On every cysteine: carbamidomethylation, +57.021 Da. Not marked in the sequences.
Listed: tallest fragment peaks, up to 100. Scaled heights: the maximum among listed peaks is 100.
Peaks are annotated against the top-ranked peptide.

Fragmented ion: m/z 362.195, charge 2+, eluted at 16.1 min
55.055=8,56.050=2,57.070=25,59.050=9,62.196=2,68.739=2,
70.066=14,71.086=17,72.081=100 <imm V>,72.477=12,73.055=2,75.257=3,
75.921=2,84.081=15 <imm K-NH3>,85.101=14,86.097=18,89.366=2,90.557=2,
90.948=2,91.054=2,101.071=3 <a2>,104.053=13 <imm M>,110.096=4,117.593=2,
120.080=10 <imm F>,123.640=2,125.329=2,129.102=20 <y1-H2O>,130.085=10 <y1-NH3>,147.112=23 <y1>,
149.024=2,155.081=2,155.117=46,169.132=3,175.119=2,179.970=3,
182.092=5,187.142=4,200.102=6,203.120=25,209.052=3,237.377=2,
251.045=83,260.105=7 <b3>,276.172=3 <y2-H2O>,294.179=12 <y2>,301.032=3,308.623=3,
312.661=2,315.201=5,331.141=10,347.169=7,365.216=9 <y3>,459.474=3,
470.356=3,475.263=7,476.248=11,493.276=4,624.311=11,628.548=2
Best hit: AGMVAFK
Reliability: probable, 90%
Modifications: none
Chemical formula: C33H54N8O8S
Cleavages seen: 4 of 6
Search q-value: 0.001
Source protein: Putative Murein hydrolase EnvC (NITMOv2_3559, A0A0K2GG90)
Position in protein: 184-190
Taxon: Nitrospira moscoviensis
Residues whose order the peaks leave open: A1-M3

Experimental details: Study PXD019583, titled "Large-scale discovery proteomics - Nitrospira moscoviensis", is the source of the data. Species of origin: Nitrospira moscoviensis. The sample: run type: fraction series; strain: M-1; genome: NZ_CP011801.1; material: cells; medium: NOB mineral salts medium with nitrite; setting: membrane bioreactor, steady state; extract: soluble protein fraction, high pH reversed-phase fractionated; fraction: high pH fraction 5. The protease here was trypsin. Mass spectrometer: Q Exactive.